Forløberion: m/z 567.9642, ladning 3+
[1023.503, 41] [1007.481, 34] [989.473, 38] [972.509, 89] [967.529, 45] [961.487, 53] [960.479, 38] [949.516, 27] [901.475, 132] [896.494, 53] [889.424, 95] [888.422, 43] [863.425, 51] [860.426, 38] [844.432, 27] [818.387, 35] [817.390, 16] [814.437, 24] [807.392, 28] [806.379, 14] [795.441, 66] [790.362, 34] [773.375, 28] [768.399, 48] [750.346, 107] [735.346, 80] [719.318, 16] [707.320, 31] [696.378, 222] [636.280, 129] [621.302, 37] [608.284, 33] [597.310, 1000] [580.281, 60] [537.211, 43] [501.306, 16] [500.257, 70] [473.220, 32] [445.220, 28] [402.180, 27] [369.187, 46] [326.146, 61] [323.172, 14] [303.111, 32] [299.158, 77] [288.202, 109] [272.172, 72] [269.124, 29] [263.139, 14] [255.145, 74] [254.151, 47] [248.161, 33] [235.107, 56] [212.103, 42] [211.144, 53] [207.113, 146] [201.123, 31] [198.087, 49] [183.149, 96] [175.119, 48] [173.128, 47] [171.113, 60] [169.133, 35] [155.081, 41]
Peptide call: LAGC(cam)AYVATVVPNNPR [0.99]
Chemical formula: C74H120N22O22S | Precursor error: +2.3 ppm | Share of listed intensity explained: 63% | Cleavages seen: 11 of 15 | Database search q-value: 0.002 | Protein: 2-oxoacid:ferredoxin oxidoreductase beta subunit (forB, A0A0K2GBJ6) | Protein positions: 197-212
Peak assignments: y1 = 175.119 | y2 = 272.172 | y4 = 500.257 | y5 = 597.310 | y5++ = 299.158 | y6 = 696.378 | y7 = 795.441 | y8 = 896.494 | y9 = 967.529 | b4 = 402.180 | b5 = 473.220 | b6 = 636.280 | b7 = 735.346 | b8 = 806.379 | y2-NH3 = 255.145 | y3-NH3 = 369.187 | y5-NH3 = 580.281 | y9-H2O = 949.516 | b9-H2O = 889.424 | a5 = 445.220 | a6 = 608.284 | int. VA = 171.113 | int. TV-CO = 173.128 | int. TV = 201.123 | int. AY-CO = 207.113 | int. PN = 212.103 | int. AY = 235.107 | int. YV = 263.139 | int. PNN = 326.146

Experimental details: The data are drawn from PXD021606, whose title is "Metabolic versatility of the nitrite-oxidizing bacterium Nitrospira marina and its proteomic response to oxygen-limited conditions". Derived from Nitrospira marina Nb-295. Experimental condition: strain: Nb-295; material: cells. The digestion used trypsin. The instrument used was Q Exactive.